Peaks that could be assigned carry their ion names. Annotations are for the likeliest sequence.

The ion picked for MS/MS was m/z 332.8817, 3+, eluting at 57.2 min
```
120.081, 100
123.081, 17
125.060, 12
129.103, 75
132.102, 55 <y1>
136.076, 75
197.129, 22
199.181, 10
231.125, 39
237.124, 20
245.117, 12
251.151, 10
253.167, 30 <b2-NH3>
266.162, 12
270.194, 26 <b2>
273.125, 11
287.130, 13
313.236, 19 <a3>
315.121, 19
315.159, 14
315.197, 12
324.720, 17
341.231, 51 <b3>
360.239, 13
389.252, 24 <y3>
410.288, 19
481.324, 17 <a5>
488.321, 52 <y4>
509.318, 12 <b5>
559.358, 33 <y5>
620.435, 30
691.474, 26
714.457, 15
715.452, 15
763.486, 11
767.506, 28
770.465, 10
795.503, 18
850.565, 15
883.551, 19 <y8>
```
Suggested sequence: IRAPAVRTL [99%]
PTMs: none; Formula: C44H81N15O11; Precursor mass error: -0.7 ppm; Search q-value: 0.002; Source protein: Plakophilin-3 (PKP3, Q9Y446); Residues: 243-251; Residues the ladder does not order: R7-T8

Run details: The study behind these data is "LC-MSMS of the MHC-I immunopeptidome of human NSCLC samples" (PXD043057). Sampled organism(s): Homo sapiens. Sample details: material: lung tumor tissue; clinical group: non-small cell lung carcinoma; extract: MHC class I immunoprecipitation (W6/32), eluted peptides. Take into account that no protease digestion was applied to these peptides. Which instrument? orbitrap.